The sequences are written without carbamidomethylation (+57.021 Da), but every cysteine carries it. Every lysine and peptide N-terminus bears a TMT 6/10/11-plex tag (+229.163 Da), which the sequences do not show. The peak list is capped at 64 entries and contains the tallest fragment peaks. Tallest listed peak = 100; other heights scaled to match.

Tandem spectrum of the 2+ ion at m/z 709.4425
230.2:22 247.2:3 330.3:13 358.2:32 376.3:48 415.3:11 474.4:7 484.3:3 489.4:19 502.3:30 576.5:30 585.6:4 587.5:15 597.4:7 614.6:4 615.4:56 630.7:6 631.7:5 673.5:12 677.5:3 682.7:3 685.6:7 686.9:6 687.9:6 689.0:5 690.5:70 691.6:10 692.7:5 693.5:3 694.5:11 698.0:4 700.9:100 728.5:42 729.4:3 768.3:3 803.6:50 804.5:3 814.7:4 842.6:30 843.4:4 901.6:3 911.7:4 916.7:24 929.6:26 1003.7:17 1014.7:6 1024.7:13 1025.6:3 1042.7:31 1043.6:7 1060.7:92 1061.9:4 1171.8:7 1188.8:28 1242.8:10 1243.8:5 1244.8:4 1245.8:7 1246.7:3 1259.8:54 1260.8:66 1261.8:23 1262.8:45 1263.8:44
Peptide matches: {"QGSLINSLK": "99%"}
Calculated monoisotopic mass: 1416.8706 Da; Precursor mass error: -0.1 ppm; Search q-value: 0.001; Protein's organism: Homo sapiens
Labelled peaks: 330.3 a1, 358.2 b1, 376.3 y1, 415.3 b2, 474.4 a3, 484.3 b3-H2O, 489.4 y2, 502.3 b3, 576.5 y3, 587.5 a4, 597.4 b4-H2O, 615.4 b4, 673.5 y4-NH3, 690.5 y4, 691.6 y4 isotope, 700.9 p-H2O++, 728.5 b5, 729.4 b5 isotope, 803.6 y5, 804.5 y5 isotope, 814.7 a6, 842.6 b6, 843.4 b6 isotope, 901.6 a7, 911.7 b7-H2O, 916.7 y6, 929.6 b7, 1003.7 y7, 1014.7 a8, 1024.7 b8-H2O, 1042.7 b8, 1043.6 b8 isotope, 1060.7 y8, 1061.9 y8 isotope

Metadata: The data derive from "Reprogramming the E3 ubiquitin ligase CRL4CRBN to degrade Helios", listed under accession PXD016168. The analysed material came from Homo sapiens. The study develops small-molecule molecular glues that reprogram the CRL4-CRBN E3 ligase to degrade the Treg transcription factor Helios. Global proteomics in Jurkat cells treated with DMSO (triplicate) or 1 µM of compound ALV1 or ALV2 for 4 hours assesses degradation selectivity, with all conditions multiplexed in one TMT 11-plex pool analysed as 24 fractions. Sample details: run type: fraction series; strain: Jurkat; material: cells; health: T-cell acute lymphoblastic leukemia cell line; time: 4 hours; tmt channels: vehicle (DMSO) x3, ALV1 1 µM, ALV2 1 µM; fraction: 22. Protein cleavage by trypsin. The spectra come from Orbitrap Fusion Lumos, and fragmentation was by CID. Fragment masses are of low resolution, good to about 0.5 m/z.